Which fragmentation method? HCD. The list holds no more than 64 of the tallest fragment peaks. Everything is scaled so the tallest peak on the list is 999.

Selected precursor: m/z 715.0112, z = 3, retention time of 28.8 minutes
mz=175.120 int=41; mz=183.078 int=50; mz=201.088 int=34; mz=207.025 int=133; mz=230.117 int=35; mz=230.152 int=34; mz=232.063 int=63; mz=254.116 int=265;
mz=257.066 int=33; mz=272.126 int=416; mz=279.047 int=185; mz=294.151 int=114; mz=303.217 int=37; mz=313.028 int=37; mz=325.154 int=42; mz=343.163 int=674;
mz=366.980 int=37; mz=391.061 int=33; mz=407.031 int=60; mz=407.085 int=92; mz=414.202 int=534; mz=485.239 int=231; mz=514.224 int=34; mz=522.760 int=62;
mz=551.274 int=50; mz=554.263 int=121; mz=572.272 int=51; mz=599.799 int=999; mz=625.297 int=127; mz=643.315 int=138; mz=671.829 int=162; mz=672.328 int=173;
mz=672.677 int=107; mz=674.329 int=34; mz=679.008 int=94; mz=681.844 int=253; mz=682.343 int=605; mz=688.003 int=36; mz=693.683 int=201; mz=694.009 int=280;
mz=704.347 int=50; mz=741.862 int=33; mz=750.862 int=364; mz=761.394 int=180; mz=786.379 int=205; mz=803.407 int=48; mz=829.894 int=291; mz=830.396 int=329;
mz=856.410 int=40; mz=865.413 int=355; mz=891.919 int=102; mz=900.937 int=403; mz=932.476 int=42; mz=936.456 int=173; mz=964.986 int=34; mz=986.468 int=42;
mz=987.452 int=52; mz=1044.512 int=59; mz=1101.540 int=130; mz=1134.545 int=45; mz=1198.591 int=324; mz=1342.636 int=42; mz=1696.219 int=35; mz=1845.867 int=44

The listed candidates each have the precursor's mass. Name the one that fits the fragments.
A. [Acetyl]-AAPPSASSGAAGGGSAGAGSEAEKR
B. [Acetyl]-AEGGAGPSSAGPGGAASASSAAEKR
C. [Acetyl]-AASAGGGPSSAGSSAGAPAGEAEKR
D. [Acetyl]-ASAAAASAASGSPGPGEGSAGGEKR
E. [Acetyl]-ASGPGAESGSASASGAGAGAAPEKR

Answer D: [Acetyl]-ASAAAASAASGSPGPGEGSAGGEKR. Totals of matched b and y ions: 2 for A, 3 for B, 7 for C, 24 for D and 3 for E.

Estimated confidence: high
Interpreted peaks: 175.12 y1; 183.08 b2-H2O; 201.09 b2; 230.12 internal SAA; 254.12 b3-H2O; 272.13 b3; 303.22 y2; 325.15 b4-H2O; 343.16 b4; 414.20 b5; 485.24 b6; 522.76 y11²⁺; 551.27 y12²⁺; 554.26 b7-H2O; 572.27 b7; 599.80 y13²⁺; 625.30 b8-H2O; 643.32 b8; 671.83 y15²⁺; 672.33 y15²⁺ 13C; 741.86 y17-H2O²⁺; 750.86 y17²⁺; 761.39 y8; 786.38 y18²⁺; 829.89 y19²⁺; 830.40 y19²⁺ 13C; 856.41 y20-H2O²⁺; 865.41 y20²⁺; 891.92 y21-H2O²⁺; 900.94 y21²⁺; 936.46 y22²⁺; 1044.51 y11; 1101.54 y12; 1198.59 y13; 1342.64 y15